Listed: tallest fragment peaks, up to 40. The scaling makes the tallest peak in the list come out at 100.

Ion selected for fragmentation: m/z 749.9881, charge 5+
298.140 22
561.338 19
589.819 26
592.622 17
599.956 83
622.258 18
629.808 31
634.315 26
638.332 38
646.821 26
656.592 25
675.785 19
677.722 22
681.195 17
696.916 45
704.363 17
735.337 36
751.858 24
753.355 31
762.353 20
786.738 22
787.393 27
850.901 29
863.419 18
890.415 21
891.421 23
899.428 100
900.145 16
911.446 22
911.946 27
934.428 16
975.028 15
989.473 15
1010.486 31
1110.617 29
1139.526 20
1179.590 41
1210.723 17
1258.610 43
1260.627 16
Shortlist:
1) SHSGPSSLPEAPLKPPGPLVPPDQQDKVQC[+71.0371]AEVNR (35%)
Measured neutral mass: 3744.904 Da
Interpreted peaks:
298.140 22 internal PEA
561.338 19 internal PPGPLV
589.819 26 ?
592.622 17 ?
599.956 83 y15+++
622.258 18 b7-H2O
629.808 31 ?
634.315 26 ?
638.332 38 ?
646.821 26 ?
656.592 25 ?
675.785 19 ?
677.722 22 ?
681.195 17 ?
696.916 45 ?
704.363 17 ?
735.337 36 b8-H2O
751.858 24 ?
753.355 31 b8
762.353 20 y6
786.738 22 y21+++
787.393 27 ?
850.901 29 y14++
863.419 18 ?
890.415 21 y7
891.421 23 y7 M+1
899.428 100 y15++
900.145 16 ?
911.446 22 ?
911.946 27 ?
934.428 16 ?
975.028 15 b20++
989.473 15 y8
1010.486 31 ?
1110.617 29 ?
1139.526 20 ?
1179.590 41 y21++
1210.723 17 ?
1258.610 43 ?
1260.627 16 b13

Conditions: The sample was prepared from Homo sapiens. Sample details: strain: HEK293T; material: cells; treatment: paclitaxel (mitotic arrest); time: mitosis; medium: DMEM with 10% fetal bovine serum; extract: anti-FLAG immunoprecipitation, in-gel digest. Digestion: trypsin. The instrument was Q Exactive HF, and the fragmentation method was HCD.